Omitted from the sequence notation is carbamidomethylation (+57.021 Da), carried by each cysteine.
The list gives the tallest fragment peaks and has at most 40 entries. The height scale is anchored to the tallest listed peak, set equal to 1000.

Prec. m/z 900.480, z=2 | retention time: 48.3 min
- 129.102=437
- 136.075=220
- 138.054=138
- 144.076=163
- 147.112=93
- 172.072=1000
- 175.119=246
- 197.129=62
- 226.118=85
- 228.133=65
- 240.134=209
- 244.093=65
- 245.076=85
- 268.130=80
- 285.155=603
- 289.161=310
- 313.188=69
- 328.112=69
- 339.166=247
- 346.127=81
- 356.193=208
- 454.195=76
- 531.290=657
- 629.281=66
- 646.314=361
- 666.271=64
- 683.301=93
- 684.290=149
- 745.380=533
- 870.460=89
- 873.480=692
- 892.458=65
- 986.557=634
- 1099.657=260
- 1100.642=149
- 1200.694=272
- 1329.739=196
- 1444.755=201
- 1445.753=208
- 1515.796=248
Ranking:
1. (carb)-QLADETLLKVDLENR | 99%
Modified residues: carbamylation on the N-terminus
Elemental formula: C76H130N22O28
Calculated monoisotopic mass: 1798.9425 Da
Explained intensity: 82%
Protein: Lamin-B1 (LMNB1, P20700)
Species: Homo sapiens
Neutral mass: 1798.945 Da
Fragment assignments:
y(1): 175.12
y(2): 289.16
y(4): 531.29
y(5): 646.31
y(6): 745.38
y(7): 873.48
y(8): 986.56
y(9): 1099.66
y(10): 1200.69
y(11): 1329.74
y(12): 1444.76
y(13): 1515.80
b(1): 172.07
b(2): 285.16
b(3): 356.19
y(5)-NH3: 629.28
b(2)-NH3: 268.13
b(3)-NH3: 339.17
b(4)-NH3: 454.20
b(6)-H2O: 683.30
b(6)-NH3: 684.29
a(1): 144.08
internal EN: 244.09
internal DE: 245.08
internal DET-H2O: 328.11
internal DET: 346.13
y(12) isotope: 1445.75

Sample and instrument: The biological material was derived from Homo sapiens. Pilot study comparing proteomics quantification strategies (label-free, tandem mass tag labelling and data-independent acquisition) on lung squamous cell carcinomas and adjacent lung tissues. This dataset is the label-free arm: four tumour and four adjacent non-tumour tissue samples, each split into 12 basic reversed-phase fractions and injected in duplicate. Experimental condition: material: lung tissue; clinical group: lung squamous cell carcinoma tumor; method: label-free LC-MS/MS, Q Exactive, basic reversed-phase fractionation; fraction: bRPLC fraction 02. Enzyme used for proteolysis: trypsin. Fragmentation = HCD.